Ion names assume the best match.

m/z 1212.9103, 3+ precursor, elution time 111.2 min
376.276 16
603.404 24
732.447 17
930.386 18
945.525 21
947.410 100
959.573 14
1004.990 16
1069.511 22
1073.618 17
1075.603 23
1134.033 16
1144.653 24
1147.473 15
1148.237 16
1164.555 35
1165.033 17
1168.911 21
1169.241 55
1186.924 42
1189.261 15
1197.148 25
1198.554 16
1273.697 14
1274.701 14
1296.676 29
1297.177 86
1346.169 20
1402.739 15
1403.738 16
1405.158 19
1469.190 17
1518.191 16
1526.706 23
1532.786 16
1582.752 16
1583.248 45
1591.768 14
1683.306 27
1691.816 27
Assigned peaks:
y1	376.276
y3	603.404
y4	732.447
b6-NH3	930.386
b6	947.410
y6	959.573
y7	1073.618
y8	1144.653
b8-H3PO4	1147.473
y9	1273.697
y9 M+1	1274.701
y18-H3PO4(2+)	1296.676
y18-H3PO4(2+) M+1	1297.177
y10	1402.739
y10 M+1	1403.738
y22(2+)	1582.752
y22(2+) M+1	1583.248
Interpretation: [+229.1629]-ENNNMDMS[+79.9663]NEFIK[+229.1629]EEEANNIENIK[+229.1629] (probable, 90%)
Mods: a TMT 6/10/11-plex tag on the N-terminus, phosphorylation on S8, a TMT 6/10/11-plex tag on K13 and a TMT 6/10/11-plex tag on K24 | Precursor error: -0.1 ppm | Explained intensity: 48% | Bond coverage: 10 of 23 | Neutral mass: 3635.709 Da | Residues whose order the peaks leave open: E1-N2, N3-D6, M7-E14, N19-I20, N22-I23

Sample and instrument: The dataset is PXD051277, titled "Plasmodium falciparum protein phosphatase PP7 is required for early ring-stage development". The sample originates from Plasmodium falciparum 3D7. Sample details: strain: 3D7 DiCre PP7-HA:loxP; material: schizonts (saponin-lysed parasite pellet); medium: RPMI 1640 with Albumax II in human erythrocytes; extract: SMOAC phosphopeptide enrichment, basic reversed-phase fractionation; tmt channels: vehicle (DMSO) vs rapamycin-induced PP7 disruption, 5 each; fraction: fraction 4. The peptides come from proteins digested with trypsin. The instrument in this experiment was Orbitrap Eclipse; ions were fragmented by CID.